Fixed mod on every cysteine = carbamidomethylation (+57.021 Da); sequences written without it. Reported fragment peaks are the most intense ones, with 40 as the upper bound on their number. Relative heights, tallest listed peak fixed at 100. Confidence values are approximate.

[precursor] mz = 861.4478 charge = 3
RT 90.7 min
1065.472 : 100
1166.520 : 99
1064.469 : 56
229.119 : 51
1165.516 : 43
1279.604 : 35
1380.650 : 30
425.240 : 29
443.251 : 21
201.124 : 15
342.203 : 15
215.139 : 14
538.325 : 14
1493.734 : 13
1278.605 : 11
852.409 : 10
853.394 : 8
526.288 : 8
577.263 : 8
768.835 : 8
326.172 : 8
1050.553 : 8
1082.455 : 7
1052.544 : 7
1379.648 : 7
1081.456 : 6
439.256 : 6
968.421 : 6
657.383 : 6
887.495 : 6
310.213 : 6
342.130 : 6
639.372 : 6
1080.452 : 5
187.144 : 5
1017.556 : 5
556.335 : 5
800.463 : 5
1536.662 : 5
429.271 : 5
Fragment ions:
- 310.213: b3-H2O
- 800.463: y8
- 887.495: y9
- 1050.553: y10
First choice: IITMLPTSM(+15.99)NSVEVYSGANGILQK
ID confidence: 0.30
Other candidates: IITM(+15.99)LPTSMNSVEVYSGANGILQK, probability 0.30
The site of the modification is ambiguous.
Observed mass: 2581.322 Da
Likely co-fragmented peptide: VELTITPDFQWDEK (2+, m/z 860.93): b2 229.119, b3 342.203, b4 443.251, b5 556.335, y4 577.263, b6 657.383, y8 1064.469, y9 1165.516, y10 1278.605, y11 1379.648

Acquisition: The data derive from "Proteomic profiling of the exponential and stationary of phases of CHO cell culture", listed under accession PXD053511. Sample source (organism): Cricetulus griseus. Experimental condition: strain: CHO-K1GS (non-antibody producing); material: cell pellet; medium: CD FortiCHO with 4 mM L-glutamine; treatment: cycloheximide before harvest; dose: 100 µg/ml for 5 min; time: 96 h (exponential phase). The proteins had been digested by trypsin. MS/MS on Orbitrap Eclipse, fragmentation by HCD.